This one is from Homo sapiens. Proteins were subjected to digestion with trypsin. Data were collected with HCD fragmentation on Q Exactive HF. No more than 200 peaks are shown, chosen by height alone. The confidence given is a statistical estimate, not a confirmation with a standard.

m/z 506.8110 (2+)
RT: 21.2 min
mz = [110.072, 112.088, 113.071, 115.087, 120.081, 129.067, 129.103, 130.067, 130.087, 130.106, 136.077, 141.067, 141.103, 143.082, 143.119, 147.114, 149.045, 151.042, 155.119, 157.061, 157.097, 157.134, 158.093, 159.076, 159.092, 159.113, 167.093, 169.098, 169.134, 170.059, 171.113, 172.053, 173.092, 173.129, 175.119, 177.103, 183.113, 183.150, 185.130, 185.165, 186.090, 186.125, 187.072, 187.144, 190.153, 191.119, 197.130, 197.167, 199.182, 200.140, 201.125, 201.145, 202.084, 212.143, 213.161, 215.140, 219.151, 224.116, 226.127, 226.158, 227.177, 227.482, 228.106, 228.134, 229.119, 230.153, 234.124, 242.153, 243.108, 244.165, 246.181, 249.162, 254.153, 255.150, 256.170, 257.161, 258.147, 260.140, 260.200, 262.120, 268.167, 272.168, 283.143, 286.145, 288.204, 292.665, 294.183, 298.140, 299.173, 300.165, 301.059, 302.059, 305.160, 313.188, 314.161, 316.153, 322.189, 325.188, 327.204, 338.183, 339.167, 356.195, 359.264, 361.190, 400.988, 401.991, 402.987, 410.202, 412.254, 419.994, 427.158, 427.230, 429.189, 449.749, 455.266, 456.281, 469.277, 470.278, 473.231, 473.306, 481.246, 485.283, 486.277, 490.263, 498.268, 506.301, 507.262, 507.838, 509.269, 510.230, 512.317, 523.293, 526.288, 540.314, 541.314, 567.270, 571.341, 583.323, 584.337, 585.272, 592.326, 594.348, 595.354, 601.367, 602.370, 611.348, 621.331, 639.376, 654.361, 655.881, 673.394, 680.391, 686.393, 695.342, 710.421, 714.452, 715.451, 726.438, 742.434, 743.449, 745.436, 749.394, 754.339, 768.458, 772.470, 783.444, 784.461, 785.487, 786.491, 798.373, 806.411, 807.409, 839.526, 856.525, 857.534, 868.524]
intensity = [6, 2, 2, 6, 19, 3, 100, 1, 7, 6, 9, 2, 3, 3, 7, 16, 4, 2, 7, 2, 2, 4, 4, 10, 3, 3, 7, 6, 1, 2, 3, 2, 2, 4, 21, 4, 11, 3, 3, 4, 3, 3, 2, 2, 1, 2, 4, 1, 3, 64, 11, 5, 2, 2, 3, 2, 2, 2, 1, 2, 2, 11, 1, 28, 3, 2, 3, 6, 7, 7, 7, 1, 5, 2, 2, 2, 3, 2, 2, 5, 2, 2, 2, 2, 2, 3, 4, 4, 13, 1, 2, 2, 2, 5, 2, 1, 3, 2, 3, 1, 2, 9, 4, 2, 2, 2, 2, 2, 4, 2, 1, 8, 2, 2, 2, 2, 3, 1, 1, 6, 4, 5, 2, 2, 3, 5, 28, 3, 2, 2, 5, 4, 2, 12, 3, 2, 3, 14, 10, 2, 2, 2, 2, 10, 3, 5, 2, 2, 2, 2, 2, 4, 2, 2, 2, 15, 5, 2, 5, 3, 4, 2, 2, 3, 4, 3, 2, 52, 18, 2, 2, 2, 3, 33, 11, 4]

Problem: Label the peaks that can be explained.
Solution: 147.114: y1; 246.181: y2; 359.264: y3; 473.306: y4; 601.367: y5; 714.452: y6; 785.487: y7; 856.525: y8; 157.097: b1; 228.134: b2; 299.173: b3; 412.254: b4; 540.314: b5; 654.361: b6; 130.087: y1-NH3; 456.281: y4-NH3; 584.337: y5-NH3; 768.458: y7-NH3; 523.293: b5-NH3; 129.103: a1; 200.140: a2; 512.317: a5; 115.087: AA-CO internal; 143.082: AA internal; 157.134: AL-CO internal; 185.130: AL internal; 185.165: LV-CO internal; 213.161: LV internal; 243.108: QN internal; 313.188: ALQ internal; 327.204: NLV internal; 356.195: LQN internal; 427.230: ALQN internal; 469.277: LQNL internal; 130.106: a1 isotope; 201.145: a2 isotope; 470.278: LQNL internal isotope; 541.314: b5 isotope; 602.370: y5 isotope; 715.451: y6 isotope; 786.491: y7 isotope; 857.534: y8 isotope

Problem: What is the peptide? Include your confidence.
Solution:
#1 (+57.02)-VAALQNLVK, probability 85%

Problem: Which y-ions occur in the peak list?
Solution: y1, y2, y3, y4, y5, y6, y7 and y8.

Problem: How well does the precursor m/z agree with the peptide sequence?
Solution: The calculated m/z comes out at 506.8111, for an error of -0.2 ppm.